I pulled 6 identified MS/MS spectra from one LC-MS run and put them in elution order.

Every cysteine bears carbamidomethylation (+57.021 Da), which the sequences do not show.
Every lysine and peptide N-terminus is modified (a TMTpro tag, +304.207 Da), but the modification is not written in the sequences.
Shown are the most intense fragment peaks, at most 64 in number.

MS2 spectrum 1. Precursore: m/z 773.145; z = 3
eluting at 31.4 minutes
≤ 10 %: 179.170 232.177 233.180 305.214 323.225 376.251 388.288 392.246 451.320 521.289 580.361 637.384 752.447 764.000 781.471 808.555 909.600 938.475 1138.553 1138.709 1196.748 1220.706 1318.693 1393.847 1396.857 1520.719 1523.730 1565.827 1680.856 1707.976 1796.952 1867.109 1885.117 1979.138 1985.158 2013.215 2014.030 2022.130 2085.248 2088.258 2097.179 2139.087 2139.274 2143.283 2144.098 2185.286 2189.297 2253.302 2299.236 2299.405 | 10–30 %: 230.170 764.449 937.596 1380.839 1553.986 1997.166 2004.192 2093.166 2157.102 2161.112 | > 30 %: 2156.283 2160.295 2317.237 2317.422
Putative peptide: AKEPSKPSEK
Estimated confidence: strong
Other possibilities: nothing close
Explained peaks:
| m/z | ion |
|---|---|
| 305.214 | tag ion |
| 376.251 | b(1) |
| 451.320 | y(1) |
| 580.361 | y(2) |
| 764.449 | y(4) |
| 808.555 | b(2) |
| 909.600 | a(3) |
| 937.596 | b(3) |
| 1196.748 | y(5) |
| 1380.839 | y(7) |
| 1553.986 | b(6) |
| 1867.109 | b(9) |
| 2317.422 | prec |
Probably mixed in: SEPEKAEGEDGEK, charge 3, m/z 773.08; its peaks: b(2) 521.289, y(3) 637.384, y(6) 938.475, y(8) 1138.553, b(9) 1565.827, b(10) 1680.856, y(11) 1796.952

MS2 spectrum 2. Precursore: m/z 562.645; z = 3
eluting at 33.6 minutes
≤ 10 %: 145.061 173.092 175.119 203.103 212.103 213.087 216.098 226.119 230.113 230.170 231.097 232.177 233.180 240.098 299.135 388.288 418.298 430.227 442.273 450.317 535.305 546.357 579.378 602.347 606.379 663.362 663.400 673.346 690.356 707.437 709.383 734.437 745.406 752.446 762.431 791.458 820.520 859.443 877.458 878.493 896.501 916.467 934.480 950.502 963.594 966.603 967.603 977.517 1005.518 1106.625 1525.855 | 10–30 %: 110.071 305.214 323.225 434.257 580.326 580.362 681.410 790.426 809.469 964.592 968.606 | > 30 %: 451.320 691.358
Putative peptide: EEQVSGATEK
Estimated confidence: very strong
Other possibilities: nothing close
Explained peaks:
| m/z | ion |
|---|---|
| 145.061 | internal-SG |
| 173.092 | internal-AT |
| 203.103 | internal-TE-28 |
| 212.103 | internal-GAT-18 |
| 213.087 | internal-TE-18 |
| 216.098 | internal-SGA |
| 230.113 | internal-GAT |
| 231.097 | internal-TE |
| 305.214 | tag ion |
| 434.257 | b(1) |
| 451.320 | y(1) |
| 535.305 | a(2) |
| 580.362 | y(2) |
| 663.362 | a(3) |
| 663.400 | y(3)-18 |
| 673.346 | b(3)-18 |
| 681.410 | y(3) |
| 691.358 | b(3) |
| 734.437 | y(4)-18 |
| 752.446 | y(4) |
| 762.431 | a(4) |
| 790.426 | b(4) |
| 791.458 | y(5)-18 |
| 809.469 | y(5) |
| 859.443 | b(5)-18 |
| 877.458 | b(5) |
| 878.493 | y(6)-18 |
| 896.501 | y(6) |
| 916.467 | b(6)-18 |
| 934.480 | b(6) |
| 977.517 | a(7) |
| 1005.518 | b(7) |

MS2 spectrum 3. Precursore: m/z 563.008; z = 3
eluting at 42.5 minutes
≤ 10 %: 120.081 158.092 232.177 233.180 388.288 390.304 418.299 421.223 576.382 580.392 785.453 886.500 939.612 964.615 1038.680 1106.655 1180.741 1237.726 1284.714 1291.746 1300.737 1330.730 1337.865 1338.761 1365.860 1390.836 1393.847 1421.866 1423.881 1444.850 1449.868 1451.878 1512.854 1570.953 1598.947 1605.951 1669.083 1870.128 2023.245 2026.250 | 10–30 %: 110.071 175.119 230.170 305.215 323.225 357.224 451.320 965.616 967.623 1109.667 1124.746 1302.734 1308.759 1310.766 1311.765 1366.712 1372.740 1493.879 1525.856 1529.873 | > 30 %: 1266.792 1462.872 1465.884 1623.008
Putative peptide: KTTVLDVM(ox)R
Estimated confidence: strong
Other possibilities: nothing close
Explained peaks:
| m/z | ion |
|---|---|
| 158.092 | y(1)-17 |
| 175.119 | y(1) |
| 305.215 | tag ion |
| 357.224 | y(3)-64 |
| 421.223 | y(3) |
| 576.382 | b(5)^2 |
| 785.453 | y(7)-64 |
| 886.500 | y(8)-64 |
| 939.612 | b(3) |
| 1038.680 | b(4) |
| 1266.792 | b(6) |
| 1337.865 | a(7) |
| 1365.860 | b(7) |

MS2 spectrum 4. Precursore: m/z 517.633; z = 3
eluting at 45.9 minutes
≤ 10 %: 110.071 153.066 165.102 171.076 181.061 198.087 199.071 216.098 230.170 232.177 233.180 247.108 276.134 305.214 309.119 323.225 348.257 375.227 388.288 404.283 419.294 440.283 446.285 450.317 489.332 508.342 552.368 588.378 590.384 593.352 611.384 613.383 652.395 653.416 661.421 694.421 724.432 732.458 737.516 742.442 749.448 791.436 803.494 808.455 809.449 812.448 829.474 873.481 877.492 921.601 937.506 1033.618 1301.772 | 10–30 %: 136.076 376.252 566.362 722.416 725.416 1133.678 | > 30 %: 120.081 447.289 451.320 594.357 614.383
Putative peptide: AAFQSQYK
Estimated confidence: very strong
Other possibilities: nothing close
Explained peaks:
| m/z | ion |
|---|---|
| 120.081 | immonium F |
| 136.076 | immonium Y |
| 198.087 | internal-QS-18 |
| 216.098 | internal-QS |
| 276.134 | internal-FQ |
| 305.214 | tag ion |
| 348.257 | a(1) |
| 376.252 | b(1) |
| 419.294 | a(2) |
| 447.289 | b(2) |
| 451.320 | y(1) |
| 566.362 | a(3) |
| 594.357 | b(3) |
| 614.383 | y(2) |
| 694.421 | a(4) |
| 722.416 | b(4) |
| 724.432 | y(3)-18 |
| 725.416 | y(3)-17 |
| 742.442 | y(3) |
| 791.436 | b(5)-18 |
| 809.449 | b(5) |
| 812.448 | y(4)-17 |
| 829.474 | y(4) |
| 937.506 | b(6) |

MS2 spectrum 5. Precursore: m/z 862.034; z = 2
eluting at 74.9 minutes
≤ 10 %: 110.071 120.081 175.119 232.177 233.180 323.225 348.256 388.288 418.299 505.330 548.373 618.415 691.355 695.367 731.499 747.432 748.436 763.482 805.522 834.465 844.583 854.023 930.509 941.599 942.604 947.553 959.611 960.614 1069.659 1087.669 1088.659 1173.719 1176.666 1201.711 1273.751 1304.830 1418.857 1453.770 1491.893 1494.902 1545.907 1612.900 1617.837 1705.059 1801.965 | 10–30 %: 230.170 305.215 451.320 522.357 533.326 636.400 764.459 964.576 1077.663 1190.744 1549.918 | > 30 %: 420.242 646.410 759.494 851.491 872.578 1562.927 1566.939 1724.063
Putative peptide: DILLISQNAK
Estimated confidence: very strong
Other possibilities: nothing close
Explained peaks:
| m/z | ion |
|---|---|
| 305.215 | tag ion |
| 420.242 | b(1) |
| 451.320 | y(1) |
| 505.330 | a(2) |
| 522.357 | y(2) |
| 533.326 | b(2) |
| 618.415 | a(3) |
| 636.400 | y(3) |
| 646.410 | b(3) |
| 731.499 | a(4) |
| 747.432 | y(4)-17 |
| 759.494 | b(4) |
| 764.459 | y(4) |
| 834.465 | y(5)-17 |
| 844.583 | a(5) |
| 851.491 | y(5) |
| 872.578 | b(5) |
| 941.599 | b(6)-18 |
| 942.604 | b(6)-18 M+1 |
| 947.553 | y(6)-17 |
| 959.611 | b(6) |
| 960.614 | b(6) M+1 |
| 964.576 | y(6) |
| 1069.659 | b(7)-18 |
| 1077.663 | y(7) |
| 1087.669 | b(7) |
| 1173.719 | y(8)-17 |
| 1190.744 | y(8) |
| 1201.711 | b(8) |

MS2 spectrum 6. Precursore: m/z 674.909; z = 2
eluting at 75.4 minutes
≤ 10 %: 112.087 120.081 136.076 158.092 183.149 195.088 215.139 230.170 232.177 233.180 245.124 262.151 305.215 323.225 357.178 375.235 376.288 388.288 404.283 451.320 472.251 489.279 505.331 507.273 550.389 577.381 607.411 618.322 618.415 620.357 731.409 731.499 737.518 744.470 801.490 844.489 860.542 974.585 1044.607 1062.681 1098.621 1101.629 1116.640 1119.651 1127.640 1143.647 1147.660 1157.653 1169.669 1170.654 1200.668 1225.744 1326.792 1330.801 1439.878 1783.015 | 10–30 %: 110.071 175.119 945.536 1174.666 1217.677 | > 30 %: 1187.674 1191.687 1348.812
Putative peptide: VTLLENLSR
Estimated confidence: very strong
Other possibilities: nothing close
Explained peaks:
| m/z | ion |
|---|---|
| 112.087 | immonium R-17 |
| 158.092 | y(1)-17 |
| 175.119 | y(1) |
| 245.124 | y(2)-17 |
| 262.151 | y(2) |
| 305.215 | tag ion |
| 375.235 | y(3) |
| 376.288 | a(1) |
| 404.283 | b(1) |
| 472.251 | y(4)-17 |
| 489.279 | y(4) |
| 505.331 | b(2) |
| 618.322 | y(5) |
| 618.415 | b(3) |
| 731.409 | y(6) |
| 731.499 | b(4) |
| 844.489 | y(7) |
| 860.542 | b(5) |
| 945.536 | y(8) |
| 974.585 | b(6) |
| 1348.812 | prec |

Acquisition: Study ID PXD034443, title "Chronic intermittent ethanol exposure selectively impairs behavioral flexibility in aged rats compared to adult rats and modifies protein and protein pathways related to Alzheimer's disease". Sample from Rattus norvegicus. The peptides come from proteins digested with trypsin. Spectra were acquired on Q Exactive HF.